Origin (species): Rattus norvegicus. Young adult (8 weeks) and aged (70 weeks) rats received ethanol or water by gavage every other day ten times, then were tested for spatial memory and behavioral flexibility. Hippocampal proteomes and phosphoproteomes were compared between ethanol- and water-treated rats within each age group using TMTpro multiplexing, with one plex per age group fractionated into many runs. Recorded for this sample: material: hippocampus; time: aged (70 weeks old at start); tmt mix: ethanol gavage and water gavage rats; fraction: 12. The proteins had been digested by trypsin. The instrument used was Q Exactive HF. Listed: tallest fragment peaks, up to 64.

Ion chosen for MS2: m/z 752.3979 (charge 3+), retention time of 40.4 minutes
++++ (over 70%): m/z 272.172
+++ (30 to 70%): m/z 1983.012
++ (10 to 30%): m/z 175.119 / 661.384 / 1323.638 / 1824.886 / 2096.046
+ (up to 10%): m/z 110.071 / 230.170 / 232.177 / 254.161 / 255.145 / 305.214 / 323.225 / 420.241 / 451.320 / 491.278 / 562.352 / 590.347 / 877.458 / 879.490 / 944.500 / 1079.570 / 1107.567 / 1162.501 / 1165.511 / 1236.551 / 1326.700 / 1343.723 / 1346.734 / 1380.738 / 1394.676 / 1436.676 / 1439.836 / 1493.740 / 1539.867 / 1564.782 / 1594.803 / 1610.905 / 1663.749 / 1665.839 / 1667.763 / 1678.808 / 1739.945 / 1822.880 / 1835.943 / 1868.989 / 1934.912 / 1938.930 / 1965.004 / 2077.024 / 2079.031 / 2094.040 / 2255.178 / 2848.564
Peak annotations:
ion	m/z
y1 +R	175.119
y2 +P	272.172
y11	1594.803
y12 +A	1665.839
y14 +AV	1835.943
b1 +(tmtpro)-D	420.241
b2 +A	491.278
b3 +V	590.347
b4 +A	661.384
b7 +PGE	944.500
b8 +Y	1107.567
b9 +K(tmtpro)	1539.867
b10 +A	1610.905
b11 +E	1739.945
b12 +E	1868.989
y2-H2O	254.161
y2-NH3	255.145
a3	562.352
a8	1079.570
precursor	2255.178
internal PGEYK(tmtpro)	879.490
cleaved tag	305.214
Best match: (tmtpro)-DAVAPGEYK(tmtpro)AEEDPR
Match confidence: confident
Next best: none found
PTMs: a TMTpro tag on the N-terminus and a TMTpro tag on K9
Molecular formula: C86[13C]14H157N21[15N]4O33
Monoisotopic mass: 2254.1727 Da
Precursor error: -0.4 ppm
Explained intensity: 54%
Protein: Membrane-associated phosphatidylinositol transfer protein 1 (Pitpnm1, Q5U2N3)
Residues: 146-160
Protein's organism: Rattus norvegicus
Precursor neutral mass: 2254.172 Da